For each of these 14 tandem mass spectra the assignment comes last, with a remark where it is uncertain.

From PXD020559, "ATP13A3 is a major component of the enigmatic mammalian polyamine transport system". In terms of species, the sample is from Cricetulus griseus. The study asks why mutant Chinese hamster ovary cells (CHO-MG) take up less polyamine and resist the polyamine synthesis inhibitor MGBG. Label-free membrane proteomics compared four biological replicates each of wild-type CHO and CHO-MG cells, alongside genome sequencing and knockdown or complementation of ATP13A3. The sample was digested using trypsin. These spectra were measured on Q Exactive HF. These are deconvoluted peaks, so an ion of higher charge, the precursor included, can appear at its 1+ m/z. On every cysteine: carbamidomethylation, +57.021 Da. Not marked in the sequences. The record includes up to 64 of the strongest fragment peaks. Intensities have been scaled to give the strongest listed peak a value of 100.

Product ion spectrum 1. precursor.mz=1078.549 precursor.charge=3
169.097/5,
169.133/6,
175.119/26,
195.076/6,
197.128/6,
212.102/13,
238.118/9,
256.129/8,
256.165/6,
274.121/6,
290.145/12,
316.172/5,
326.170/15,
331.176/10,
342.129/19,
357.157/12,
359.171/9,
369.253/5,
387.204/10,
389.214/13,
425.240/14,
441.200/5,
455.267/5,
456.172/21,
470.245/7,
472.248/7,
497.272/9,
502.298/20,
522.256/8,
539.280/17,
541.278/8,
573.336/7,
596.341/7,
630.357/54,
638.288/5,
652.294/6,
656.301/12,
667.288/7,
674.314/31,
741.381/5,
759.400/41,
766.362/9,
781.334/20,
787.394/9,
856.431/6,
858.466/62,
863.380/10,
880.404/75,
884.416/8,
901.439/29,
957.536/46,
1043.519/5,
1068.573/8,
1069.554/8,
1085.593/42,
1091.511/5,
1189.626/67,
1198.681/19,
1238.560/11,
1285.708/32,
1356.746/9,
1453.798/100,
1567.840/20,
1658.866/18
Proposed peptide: NPEDPVEVPGGFLSDLNPASLQVVEGALVDR (secure, 99%)
Modified residues: none | Elemental formula: C142H225N37O49 | Theoretical neutral mass: 3232.6252 Da | Intensity explained: 72% | Bonds covered: 21 of 30 | Precursor neutral mass: 3232.625 Da | Residues whose order the peaks leave open: N1-P2, E3-D4, P5-V6, P9-F12, L13-L16
Assignments:
169.097/5 = int(PA),
169.133/6 = int(PV-CO),
175.119/26 = y1,
195.076/6 = b2-NH3,
197.128/6 = int(PV),
212.102/13 = b2,
238.118/9 = int(PAS-H2O),
256.129/8 = int(PAS),
256.165/6 = none,
274.121/6 = none,
290.145/12 = y2,
316.172/5 = none,
326.170/15 = int(PVE),
331.176/10 = none,
342.129/19 = int(PED),
357.157/12 = none,
359.171/9 = int(PGGF),
369.253/5 = none,
387.204/10 = none,
389.214/13 = y3,
425.240/14 = int(PVEV),
441.200/5 = int(EDPV),
455.267/5 = none,
456.172/21 = b4,
470.245/7 = none,
472.248/7 = none,
497.272/9 = int(PASLQ),
502.298/20 = y4,
522.256/8 = none,
539.280/17 = none,
541.278/8 = none,
573.336/7 = y5,
596.341/7 = int(PASLQV),
630.357/54 = y6,
638.288/5 = none,
652.294/6 = b6,
656.301/12 = none,
667.288/7 = int(PEDPVE),
674.314/31 = none,
741.381/5 = y7-H2O,
759.400/41 = y7,
766.362/9 = none,
781.334/20 = b7,
787.394/9 = none,
856.431/6 = none,
858.466/62 = y8,
863.380/10 = b8-NH3,
880.404/75 = b8,
884.416/8 = none,
901.439/29 = none,
957.536/46 = y9,
1043.519/5 = none,
1068.573/8 = y10-NH3,
1069.554/8 = none,
1085.593/42 = y10,
1091.511/5 = none,
1189.626/67 = none,
1198.681/19 = y11,
1238.560/11 = b12,
1285.708/32 = y12,
1356.746/9 = y13,
1453.798/100 = y14,
1567.840/20 = y15,
1658.866/18 = none

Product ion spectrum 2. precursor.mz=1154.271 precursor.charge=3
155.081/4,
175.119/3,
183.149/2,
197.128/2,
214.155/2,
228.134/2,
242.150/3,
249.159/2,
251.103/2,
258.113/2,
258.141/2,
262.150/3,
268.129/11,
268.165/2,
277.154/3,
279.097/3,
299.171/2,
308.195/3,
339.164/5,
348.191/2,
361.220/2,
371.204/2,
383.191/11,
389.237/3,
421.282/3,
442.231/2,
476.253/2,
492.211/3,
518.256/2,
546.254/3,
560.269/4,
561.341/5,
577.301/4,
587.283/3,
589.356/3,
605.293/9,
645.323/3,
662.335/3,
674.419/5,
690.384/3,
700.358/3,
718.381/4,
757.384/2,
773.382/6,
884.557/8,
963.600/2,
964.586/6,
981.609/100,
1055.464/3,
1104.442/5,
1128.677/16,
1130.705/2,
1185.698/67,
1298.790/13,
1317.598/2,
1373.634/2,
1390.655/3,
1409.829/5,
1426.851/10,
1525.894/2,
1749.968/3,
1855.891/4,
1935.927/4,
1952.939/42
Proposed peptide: LYAEGAIGPSTNESPGIDYVQIGFPPLLSIVSR (secure, 99%)
Modified residues: none | Elemental formula: C158H246N38O49 | Theoretical neutral mass: 3459.7926 Da | Intensity explained: 71% | Bonds covered: 16 of 32 | Precursor neutral mass: 3459.791 Da | Residues whose order the peaks leave open: L1-Y2, E4-A6, G8-S14, P15-V20, P26-L27, S29-I30
Assignments:
155.081/4 = int(GP),
175.119/3 = y1,
183.149/2 = none,
197.128/2 = none,
214.155/2 = int(QI-CO),
228.134/2 = int(VQ),
242.150/3 = int(QI),
249.159/2 = a2,
251.103/2 = int(DY-CO),
258.113/2 = none,
258.141/2 = none,
262.150/3 = y2,
268.129/11 = none,
268.165/2 = int(IGP),
277.154/3 = b2,
279.097/3 = int(DY),
299.171/2 = int(QIG),
308.195/3 = int(PPL),
339.164/5 = none,
348.191/2 = b3,
361.220/2 = y3,
371.204/2 = none,
383.191/11 = int(PGID),
389.237/3 = none,
421.282/3 = int(PPLL),
442.231/2 = none,
476.253/2 = none,
492.211/3 = none,
518.256/2 = none,
546.254/3 = int(PGIDY),
560.269/4 = none,
561.341/5 = y5,
577.301/4 = a6,
587.283/3 = b6-H2O,
589.356/3 = none,
605.293/9 = b6,
645.323/3 = int(PGIDYV),
662.335/3 = none,
674.419/5 = y6,
690.384/3 = a7,
700.358/3 = none,
718.381/4 = b7,
757.384/2 = b8-H2O,
773.382/6 = none,
884.557/8 = y8,
963.600/2 = y9-H2O,
964.586/6 = y9-NH3,
981.609/100 = y9,
1055.464/3 = none,
1104.442/5 = none,
1128.677/16 = y10,
1130.705/2 = none,
1185.698/67 = y11,
1298.790/13 = y12,
1317.598/2 = none,
1373.634/2 = b14-NH3,
1390.655/3 = b14,
1409.829/5 = none,
1426.851/10 = y13,
1525.894/2 = none,
1749.968/3 = none,
1855.891/4 = none,
1935.927/4 = none,
1952.939/42 = none

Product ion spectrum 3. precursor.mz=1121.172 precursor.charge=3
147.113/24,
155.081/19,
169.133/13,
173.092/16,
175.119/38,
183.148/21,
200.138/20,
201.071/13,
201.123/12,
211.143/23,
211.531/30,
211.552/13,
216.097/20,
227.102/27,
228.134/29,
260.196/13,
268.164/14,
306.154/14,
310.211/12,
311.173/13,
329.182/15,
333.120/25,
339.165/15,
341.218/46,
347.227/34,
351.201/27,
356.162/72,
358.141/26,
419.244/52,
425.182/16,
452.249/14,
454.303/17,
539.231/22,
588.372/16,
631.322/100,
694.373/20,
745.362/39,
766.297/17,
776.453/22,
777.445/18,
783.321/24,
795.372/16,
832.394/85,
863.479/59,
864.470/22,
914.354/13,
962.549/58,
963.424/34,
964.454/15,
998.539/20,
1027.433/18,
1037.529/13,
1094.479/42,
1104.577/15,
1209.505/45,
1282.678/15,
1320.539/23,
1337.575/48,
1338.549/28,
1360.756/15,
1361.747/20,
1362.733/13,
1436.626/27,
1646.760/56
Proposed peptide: (pyro)-QLMSNPEMLSQIMDNPLVQDMMSNPDLMR (secure, 99%)
Modified residues: cyclisation to pyroglutamate on the N-terminus | Elemental formula: C139H229N37O47S6 | Theoretical neutral mass: 3360.4991 Da | Intensity explained: 61% | Bonds covered: 14 of 28 | Precursor neutral mass: 3360.494 Da | Residues whose order the peaks leave open: Q1-M3, S4-E7, M8-N15, P16-L17, P25-D26
Assignments:
147.113/24 = none,
155.081/19 = none,
169.133/13 = none,
173.092/16 = none,
175.119/38 = y1,
183.148/21 = int(PL-CO),
200.138/20 = int(VQ-CO),
201.071/13 = none,
201.123/12 = int(LS),
211.143/23 = int(PL),
211.531/30 = none,
211.552/13 = none,
216.097/20 = int(SQ),
227.102/27 = int(PE),
228.134/29 = int(VQ),
260.196/13 = none,
268.164/14 = none,
306.154/14 = y2,
310.211/12 = int(PLV),
311.173/13 = int(LSQ-H2O),
329.182/15 = int(LSQ),
333.120/25 = int(MSN),
339.165/15 = none,
341.218/46 = int(LVQ),
347.227/34 = none,
351.201/27 = none,
356.162/72 = b3,
358.141/26 = int(PEM),
419.244/52 = y3,
425.182/16 = b4-H2O,
452.249/14 = none,
454.303/17 = none,
539.231/22 = b5-H2O,
588.372/16 = none,
631.322/100 = y5,
694.373/20 = none,
745.362/39 = y6,
766.297/17 = b7-NH3,
776.453/22 = none,
777.445/18 = none,
783.321/24 = b7,
795.372/16 = none,
832.394/85 = y7,
863.479/59 = none,
864.470/22 = none,
914.354/13 = none,
962.549/58 = none,
963.424/34 = y8,
964.454/15 = none,
998.539/20 = none,
1027.433/18 = none,
1037.529/13 = none,
1094.479/42 = y9,
1104.577/15 = none,
1209.505/45 = y10,
1282.678/15 = none,
1320.539/23 = y11-NH3,
1337.575/48 = y11,
1338.549/28 = none,
1360.756/15 = none,
1361.747/20 = none,
1362.733/13 = none,
1436.626/27 = y12,
1646.760/56 = y14

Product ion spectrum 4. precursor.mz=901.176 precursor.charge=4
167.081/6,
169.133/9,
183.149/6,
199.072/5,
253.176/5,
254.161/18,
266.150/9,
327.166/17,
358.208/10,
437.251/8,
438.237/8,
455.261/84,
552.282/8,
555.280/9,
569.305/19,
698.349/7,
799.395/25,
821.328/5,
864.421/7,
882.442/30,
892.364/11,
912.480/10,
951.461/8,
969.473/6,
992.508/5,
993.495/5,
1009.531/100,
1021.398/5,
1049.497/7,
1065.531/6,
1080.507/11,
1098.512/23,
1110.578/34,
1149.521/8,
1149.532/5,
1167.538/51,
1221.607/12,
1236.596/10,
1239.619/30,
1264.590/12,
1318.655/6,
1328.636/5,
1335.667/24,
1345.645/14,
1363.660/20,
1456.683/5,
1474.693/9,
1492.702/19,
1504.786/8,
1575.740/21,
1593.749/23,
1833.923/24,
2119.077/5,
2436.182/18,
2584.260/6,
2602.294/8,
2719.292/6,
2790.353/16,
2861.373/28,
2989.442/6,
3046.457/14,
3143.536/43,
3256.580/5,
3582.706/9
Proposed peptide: QSENPGQAAAPDTTDREPPRPSASQEPQVAEGAGR (probable, 90%)
Modified residues: none | Elemental formula: C146H233N49O58 | Theoretical neutral mass: 3600.6789 Da | Intensity explained: 16% | Bonds covered: 9 of 34 | Precursor neutral mass: 3600.675 Da | Residues whose order the peaks leave open: Q1-N4, A10-D12, T13-D15, R16-E17, P18-R35
Assignments:
167.081/6 = none,
169.133/9 = none,
183.149/6 = none,
199.072/5 = b2-NH3,
253.176/5 = none,
254.161/18 = none,
266.150/9 = none,
327.166/17 = none,
358.208/10 = none,
437.251/8 = none,
438.237/8 = none,
455.261/84 = none,
552.282/8 = none,
555.280/9 = none,
569.305/19 = none,
698.349/7 = none,
799.395/25 = none,
821.328/5 = none,
864.421/7 = none,
882.442/30 = none,
892.364/11 = none,
912.480/10 = none,
951.461/8 = none,
969.473/6 = none,
992.508/5 = none,
993.495/5 = none,
1009.531/100 = none,
1021.398/5 = none,
1049.497/7 = none,
1065.531/6 = none,
1080.507/11 = none,
1098.512/23 = none,
1110.578/34 = none,
1149.521/8 = none,
1149.532/5 = none,
1167.538/51 = none,
1221.607/12 = none,
1236.596/10 = none,
1239.619/30 = none,
1264.590/12 = none,
1318.655/6 = none,
1328.636/5 = none,
1335.667/24 = none,
1345.645/14 = none,
1363.660/20 = none,
1456.683/5 = none,
1474.693/9 = none,
1492.702/19 = none,
1504.786/8 = none,
1575.740/21 = none,
1593.749/23 = none,
1833.923/24 = y18,
2119.077/5 = y20,
2436.182/18 = y23,
2584.260/6 = none,
2602.294/8 = none,
2719.292/6 = y26,
2790.353/16 = y27,
2861.373/28 = y28,
2989.442/6 = y29,
3046.457/14 = y30,
3143.536/43 = y31,
3256.580/5 = none,
3582.706/9 = none

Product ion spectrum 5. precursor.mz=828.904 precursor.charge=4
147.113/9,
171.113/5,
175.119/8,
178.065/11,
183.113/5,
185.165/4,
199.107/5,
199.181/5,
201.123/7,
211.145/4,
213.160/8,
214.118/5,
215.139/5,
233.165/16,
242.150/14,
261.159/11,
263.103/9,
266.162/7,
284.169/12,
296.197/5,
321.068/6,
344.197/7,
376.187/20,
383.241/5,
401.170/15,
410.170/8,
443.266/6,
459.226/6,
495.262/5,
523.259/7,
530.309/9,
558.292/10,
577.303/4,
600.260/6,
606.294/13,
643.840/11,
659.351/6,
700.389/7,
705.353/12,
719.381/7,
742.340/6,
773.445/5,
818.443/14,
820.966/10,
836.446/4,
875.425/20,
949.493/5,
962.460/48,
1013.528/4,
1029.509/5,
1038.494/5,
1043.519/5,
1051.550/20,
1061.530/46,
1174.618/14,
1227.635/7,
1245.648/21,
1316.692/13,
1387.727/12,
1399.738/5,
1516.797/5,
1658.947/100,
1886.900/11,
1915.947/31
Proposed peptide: IFDFLTVLQCCPTSDGAAAAIVSSEEFVHK (secure, 99%)
Modified residues: only the fixed ones | Elemental formula: C147H226N36O47S2 | Theoretical neutral mass: 3311.5843 Da | Intensity explained: 61% | Bonds covered: 18 of 29 | Precursor neutral mass: 3311.587 Da | Residues whose order the peaks leave open: I1-F2, L5-V7, L8-C10, P12-A17, S24-E25
Assignments:
147.113/9 = y1,
171.113/5 = int(PT-CO),
175.119/8 = none,
178.065/11 = none,
183.113/5 = int(TV-H2O),
185.165/4 = int(VL-CO),
199.107/5 = int(PT),
199.181/5 = none,
201.123/7 = int(TV),
211.145/4 = none,
213.160/8 = int(VL),
214.118/5 = int(AAA),
215.139/5 = int(LT),
233.165/16 = a2,
242.150/14 = int(LQ),
261.159/11 = b2,
263.103/9 = int(FD),
266.162/7 = y2-H2O,
284.169/12 = y2,
296.197/5 = none,
321.068/6 = int(CC),
344.197/7 = none,
376.187/20 = b3,
383.241/5 = y3,
401.170/15 = int(PTSD),
410.170/8 = int(FDF),
443.266/6 = none,
459.226/6 = none,
495.262/5 = a4,
523.259/7 = b4,
530.309/9 = y4,
558.292/10 = none,
577.303/4 = none,
600.260/6 = none,
606.294/13 = none,
643.840/11 = none,
659.351/6 = y5,
700.389/7 = none,
705.353/12 = none,
719.381/7 = b6-H2O,
742.340/6 = none,
773.445/5 = none,
818.443/14 = b7-H2O,
820.966/10 = none,
836.446/4 = b7,
875.425/20 = y7,
949.493/5 = none,
962.460/48 = y8,
1013.528/4 = none,
1029.509/5 = none,
1038.494/5 = y20^2,
1043.519/5 = y9-H2O,
1051.550/20 = none,
1061.530/46 = y9,
1174.618/14 = y10,
1227.635/7 = y11-H2O,
1245.648/21 = y11,
1316.692/13 = y12,
1387.727/12 = y13,
1399.738/5 = none,
1516.797/5 = none,
1658.947/100 = none,
1886.900/11 = none,
1915.947/31 = y19

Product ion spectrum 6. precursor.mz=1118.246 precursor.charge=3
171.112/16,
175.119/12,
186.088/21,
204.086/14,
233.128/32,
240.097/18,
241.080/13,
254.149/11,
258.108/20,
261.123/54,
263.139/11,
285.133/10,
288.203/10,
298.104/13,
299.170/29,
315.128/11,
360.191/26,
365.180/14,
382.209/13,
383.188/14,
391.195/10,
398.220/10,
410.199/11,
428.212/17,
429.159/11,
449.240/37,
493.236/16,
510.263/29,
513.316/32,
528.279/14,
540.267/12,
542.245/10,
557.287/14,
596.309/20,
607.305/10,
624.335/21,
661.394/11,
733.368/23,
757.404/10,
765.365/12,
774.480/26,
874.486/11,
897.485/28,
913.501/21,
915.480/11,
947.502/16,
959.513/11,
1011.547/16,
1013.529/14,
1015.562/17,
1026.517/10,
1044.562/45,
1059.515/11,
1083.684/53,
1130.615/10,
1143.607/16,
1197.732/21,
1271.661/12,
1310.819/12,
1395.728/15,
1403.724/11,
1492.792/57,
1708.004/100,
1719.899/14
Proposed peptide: LGQEQGTSLSLENLYLNPHEGLLLHFPYVA (probable, 90%)
Modified residues: none | Elemental formula: C154H234N38O46 | Theoretical neutral mass: 3351.7139 Da | Intensity explained: 19% | Bonds covered: 9 of 29 | Precursor neutral mass: 3351.716 Da | Residues whose order the peaks leave open: L1-G2, Q5-Y15, L16-N17, H19-L24, P27-A30
Assignments:
171.112/16 = b2,
175.119/12 = none,
186.088/21 = none,
204.086/14 = none,
233.128/32 = none,
240.097/18 = none,
241.080/13 = none,
254.149/11 = none,
258.108/20 = none,
261.123/54 = none,
263.139/11 = none,
285.133/10 = none,
288.203/10 = none,
298.104/13 = none,
299.170/29 = b3,
315.128/11 = none,
360.191/26 = none,
365.180/14 = none,
382.209/13 = none,
383.188/14 = none,
391.195/10 = none,
398.220/10 = none,
410.199/11 = b4-H2O,
428.212/17 = b4,
429.159/11 = none,
449.240/37 = y4,
493.236/16 = none,
510.263/29 = none,
513.316/32 = none,
528.279/14 = none,
540.267/12 = none,
542.245/10 = none,
557.287/14 = none,
596.309/20 = y5,
607.305/10 = none,
624.335/21 = none,
661.394/11 = none,
733.368/23 = y6,
757.404/10 = none,
765.365/12 = none,
774.480/26 = none,
874.486/11 = none,
897.485/28 = none,
913.501/21 = none,
915.480/11 = none,
947.502/16 = none,
959.513/11 = none,
1011.547/16 = none,
1013.529/14 = none,
1015.562/17 = none,
1026.517/10 = none,
1044.562/45 = none,
1059.515/11 = none,
1083.684/53 = none,
1130.615/10 = none,
1143.607/16 = none,
1197.732/21 = none,
1271.661/12 = none,
1310.819/12 = none,
1395.728/15 = y12,
1403.724/11 = none,
1492.792/57 = y13,
1708.004/100 = none,
1719.899/14 = y15

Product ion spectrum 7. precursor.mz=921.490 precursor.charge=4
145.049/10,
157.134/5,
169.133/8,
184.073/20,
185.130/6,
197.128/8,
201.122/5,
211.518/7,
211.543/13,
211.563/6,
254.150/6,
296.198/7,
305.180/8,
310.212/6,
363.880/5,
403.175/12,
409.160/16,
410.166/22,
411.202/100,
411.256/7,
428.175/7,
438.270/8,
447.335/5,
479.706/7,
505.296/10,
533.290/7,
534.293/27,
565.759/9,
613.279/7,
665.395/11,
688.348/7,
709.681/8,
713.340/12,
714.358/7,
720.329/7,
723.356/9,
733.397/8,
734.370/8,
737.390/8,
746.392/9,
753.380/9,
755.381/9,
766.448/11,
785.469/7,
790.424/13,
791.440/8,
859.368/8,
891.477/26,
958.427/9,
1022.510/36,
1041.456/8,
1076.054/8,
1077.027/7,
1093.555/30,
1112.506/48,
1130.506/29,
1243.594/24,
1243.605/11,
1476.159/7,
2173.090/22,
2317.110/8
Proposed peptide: DGPSAGCTIVTALLSLALGQPVLQNLAMTGEVSLTGK (probable, 90%)
Modified residues: only the fixed ones | Elemental formula: C159H272N42O53S2 | Theoretical neutral mass: 3681.9321 Da | Intensity explained: 40% | Bonds covered: 12 of 36 | Precursor neutral mass: 3681.931 Da | Residues whose order the peaks leave open: D1-A5, G6-I9, T11-A12, L14-L26, E31-V32, S33-L34, T35-K37
Assignments:
145.049/10 = none,
157.134/5 = none,
169.133/8 = none,
184.073/20 = none,
185.130/6 = none,
197.128/8 = none,
201.122/5 = y4-NH3^2,
211.518/7 = none,
211.543/13 = none,
211.563/6 = none,
254.150/6 = none,
296.198/7 = none,
305.180/8 = y3,
310.212/6 = int(PVL),
363.880/5 = none,
403.175/12 = none,
409.160/16 = none,
410.166/22 = b5-H2O,
411.202/100 = none,
411.256/7 = none,
428.175/7 = b5,
438.270/8 = int(QPVL),
447.335/5 = none,
479.706/7 = none,
505.296/10 = y5,
533.290/7 = none,
534.293/27 = none,
565.759/9 = none,
613.279/7 = none,
665.395/11 = int(PVLQNL),
688.348/7 = none,
709.681/8 = none,
713.340/12 = none,
714.358/7 = none,
720.329/7 = none,
723.356/9 = none,
733.397/8 = y7,
734.370/8 = none,
737.390/8 = none,
746.392/9 = none,
753.380/9 = none,
755.381/9 = none,
766.448/11 = none,
785.469/7 = none,
790.424/13 = y8,
791.440/8 = none,
859.368/8 = b9,
891.477/26 = y9,
958.427/9 = b10,
1022.510/36 = y10,
1041.456/8 = b11-H2O,
1076.054/8 = none,
1077.027/7 = none,
1093.555/30 = y11,
1112.506/48 = b12-H2O,
1130.506/29 = b12,
1243.594/24 = b13,
1243.605/11 = none,
1476.159/7 = none,
2173.090/22 = none,
2317.110/8 = none

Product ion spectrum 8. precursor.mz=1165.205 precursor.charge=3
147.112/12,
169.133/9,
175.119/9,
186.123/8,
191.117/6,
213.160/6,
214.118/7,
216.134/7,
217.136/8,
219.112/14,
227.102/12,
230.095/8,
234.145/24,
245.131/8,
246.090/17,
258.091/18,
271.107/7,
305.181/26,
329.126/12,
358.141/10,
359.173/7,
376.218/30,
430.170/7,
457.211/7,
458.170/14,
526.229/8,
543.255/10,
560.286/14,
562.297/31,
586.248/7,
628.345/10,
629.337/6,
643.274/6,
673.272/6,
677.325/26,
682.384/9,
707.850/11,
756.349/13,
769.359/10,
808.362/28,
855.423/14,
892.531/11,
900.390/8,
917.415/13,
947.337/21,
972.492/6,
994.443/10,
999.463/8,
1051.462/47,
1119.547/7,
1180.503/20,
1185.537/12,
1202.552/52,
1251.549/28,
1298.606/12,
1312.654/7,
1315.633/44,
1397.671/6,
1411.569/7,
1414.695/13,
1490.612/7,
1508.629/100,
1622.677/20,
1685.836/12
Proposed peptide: FALNNPEMVEGLVLMNVNPCAEGWMDWAASK (secure, 99%)
Modified residues: only the fixed ones | Elemental formula: C154H233N39O46S4 | Theoretical neutral mass: 3492.5975 Da | Intensity explained: 82% | Bonds covered: 20 of 30 | Precursor neutral mass: 3492.593 Da | Residues whose order the peaks leave open: F1-A2, L3-N5, P6-M8, V9-G11, L14-V17
Assignments:
147.112/12 = y1,
169.133/9 = none,
175.119/9 = none,
186.123/8 = int(NV-CO),
191.117/6 = a2,
213.160/6 = int(LV),
214.118/7 = int(NV),
216.134/7 = y2-H2O,
217.136/8 = int(LM-CO),
219.112/14 = b2,
227.102/12 = int(PE),
230.095/8 = int(PC-CO),
234.145/24 = y2,
245.131/8 = int(LM),
246.090/17 = int(MN),
258.091/18 = int(PC),
271.107/7 = none,
305.181/26 = y3,
329.126/12 = int(PCA),
358.141/10 = int(PEM),
359.173/7 = int(LMN),
376.218/30 = y4,
430.170/7 = none,
457.211/7 = int(PEMV),
458.170/14 = int(PCAE),
526.229/8 = y9^2,
543.255/10 = b5-NH3,
560.286/14 = b5,
562.297/31 = y5,
586.248/7 = none,
628.345/10 = none,
629.337/6 = none,
643.274/6 = int(PEMVEG),
673.272/6 = none,
677.325/26 = y6,
682.384/9 = none,
707.850/11 = none,
756.349/13 = none,
769.359/10 = b7-NH3,
808.362/28 = y7,
855.423/14 = none,
892.531/11 = none,
900.390/8 = b8-NH3,
917.415/13 = b8,
947.337/21 = none,
972.492/6 = none,
994.443/10 = y8,
999.463/8 = b9-NH3,
1051.462/47 = y9,
1119.547/7 = none,
1180.503/20 = y10,
1185.537/12 = b11-NH3,
1202.552/52 = b11,
1251.549/28 = y11,
1298.606/12 = b12-NH3,
1312.654/7 = none,
1315.633/44 = b12,
1397.671/6 = b13-NH3,
1411.569/7 = y12,
1414.695/13 = b13,
1490.612/7 = y13-H2O,
1508.629/100 = y13,
1622.677/20 = y14,
1685.836/12 = none

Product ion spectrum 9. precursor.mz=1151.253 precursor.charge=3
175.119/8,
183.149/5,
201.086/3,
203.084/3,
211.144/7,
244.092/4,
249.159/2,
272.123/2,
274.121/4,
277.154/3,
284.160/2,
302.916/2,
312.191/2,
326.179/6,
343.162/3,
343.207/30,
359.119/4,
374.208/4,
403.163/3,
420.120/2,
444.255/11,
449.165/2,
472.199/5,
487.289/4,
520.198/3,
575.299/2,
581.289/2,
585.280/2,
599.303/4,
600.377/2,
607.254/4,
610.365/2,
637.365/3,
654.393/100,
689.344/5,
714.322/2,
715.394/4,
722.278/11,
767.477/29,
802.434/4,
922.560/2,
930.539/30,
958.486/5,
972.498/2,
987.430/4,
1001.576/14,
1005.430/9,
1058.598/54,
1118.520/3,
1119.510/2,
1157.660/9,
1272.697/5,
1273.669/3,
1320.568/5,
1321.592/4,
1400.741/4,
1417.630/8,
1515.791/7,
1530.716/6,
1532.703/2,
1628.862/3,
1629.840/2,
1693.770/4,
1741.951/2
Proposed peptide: no reliable match
Precursor neutral mass: 3450.737 Da

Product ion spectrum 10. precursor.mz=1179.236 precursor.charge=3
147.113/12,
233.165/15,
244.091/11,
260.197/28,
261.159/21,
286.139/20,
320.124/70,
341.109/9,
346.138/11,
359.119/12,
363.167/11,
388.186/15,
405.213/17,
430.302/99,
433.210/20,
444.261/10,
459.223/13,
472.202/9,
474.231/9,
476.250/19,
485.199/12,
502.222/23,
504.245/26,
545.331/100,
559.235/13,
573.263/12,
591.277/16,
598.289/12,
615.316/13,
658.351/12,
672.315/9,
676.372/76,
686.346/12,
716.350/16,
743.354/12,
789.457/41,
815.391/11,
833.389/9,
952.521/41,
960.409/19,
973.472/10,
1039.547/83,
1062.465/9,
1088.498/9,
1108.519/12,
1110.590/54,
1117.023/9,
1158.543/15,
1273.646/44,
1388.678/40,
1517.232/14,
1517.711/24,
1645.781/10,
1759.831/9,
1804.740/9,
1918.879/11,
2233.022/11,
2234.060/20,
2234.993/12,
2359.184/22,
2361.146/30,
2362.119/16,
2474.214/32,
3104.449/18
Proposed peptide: no confident match
Precursor neutral mass: 3534.686 Da

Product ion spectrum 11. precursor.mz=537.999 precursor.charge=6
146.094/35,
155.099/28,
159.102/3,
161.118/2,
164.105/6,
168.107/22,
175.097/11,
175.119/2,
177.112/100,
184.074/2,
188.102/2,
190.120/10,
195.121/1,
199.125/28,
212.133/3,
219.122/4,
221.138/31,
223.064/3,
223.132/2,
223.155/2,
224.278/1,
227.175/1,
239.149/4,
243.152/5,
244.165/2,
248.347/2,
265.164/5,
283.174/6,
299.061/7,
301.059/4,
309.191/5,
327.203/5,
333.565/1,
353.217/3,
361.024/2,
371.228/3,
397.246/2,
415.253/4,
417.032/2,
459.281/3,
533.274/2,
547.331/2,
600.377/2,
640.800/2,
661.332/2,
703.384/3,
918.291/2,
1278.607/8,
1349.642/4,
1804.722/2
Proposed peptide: no confident match
Precursor neutral mass: 3221.950 Da

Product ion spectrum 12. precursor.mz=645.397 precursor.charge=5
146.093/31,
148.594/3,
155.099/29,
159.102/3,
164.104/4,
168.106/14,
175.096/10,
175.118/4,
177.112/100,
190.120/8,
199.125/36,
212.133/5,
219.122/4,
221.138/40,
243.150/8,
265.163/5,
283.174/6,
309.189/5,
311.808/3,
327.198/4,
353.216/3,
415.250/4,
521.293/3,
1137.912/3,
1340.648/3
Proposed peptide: not identified
Precursor neutral mass: 3221.949 Da

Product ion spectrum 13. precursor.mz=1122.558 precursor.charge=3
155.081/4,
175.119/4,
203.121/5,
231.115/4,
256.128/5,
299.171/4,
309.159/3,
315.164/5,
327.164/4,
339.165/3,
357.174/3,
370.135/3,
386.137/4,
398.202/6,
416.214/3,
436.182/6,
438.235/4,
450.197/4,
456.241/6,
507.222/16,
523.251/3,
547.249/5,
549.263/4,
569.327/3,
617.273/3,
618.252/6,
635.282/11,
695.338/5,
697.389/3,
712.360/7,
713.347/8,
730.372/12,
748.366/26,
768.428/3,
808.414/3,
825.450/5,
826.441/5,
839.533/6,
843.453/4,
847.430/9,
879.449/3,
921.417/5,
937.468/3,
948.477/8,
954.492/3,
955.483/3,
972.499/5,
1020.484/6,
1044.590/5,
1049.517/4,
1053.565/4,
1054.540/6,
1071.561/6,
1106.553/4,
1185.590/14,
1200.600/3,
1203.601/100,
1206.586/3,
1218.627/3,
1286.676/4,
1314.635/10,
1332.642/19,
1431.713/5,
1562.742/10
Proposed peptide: no reliable match
Precursor neutral mass: 3364.652 Da

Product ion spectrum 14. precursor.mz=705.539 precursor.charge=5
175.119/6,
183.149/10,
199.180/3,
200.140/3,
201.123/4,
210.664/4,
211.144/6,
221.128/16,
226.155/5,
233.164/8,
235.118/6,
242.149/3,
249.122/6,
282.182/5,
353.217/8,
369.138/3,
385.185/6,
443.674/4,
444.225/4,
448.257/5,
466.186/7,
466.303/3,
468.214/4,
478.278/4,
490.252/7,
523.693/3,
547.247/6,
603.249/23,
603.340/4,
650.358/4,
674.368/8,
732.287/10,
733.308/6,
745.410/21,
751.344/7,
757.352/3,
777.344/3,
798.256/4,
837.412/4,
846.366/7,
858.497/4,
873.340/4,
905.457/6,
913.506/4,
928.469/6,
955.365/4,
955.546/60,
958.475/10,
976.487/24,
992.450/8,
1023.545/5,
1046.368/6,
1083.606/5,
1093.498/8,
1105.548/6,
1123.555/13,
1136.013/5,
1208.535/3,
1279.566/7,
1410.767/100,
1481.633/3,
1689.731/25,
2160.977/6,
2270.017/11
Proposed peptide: not identified
Precursor neutral mass: 3522.659 Da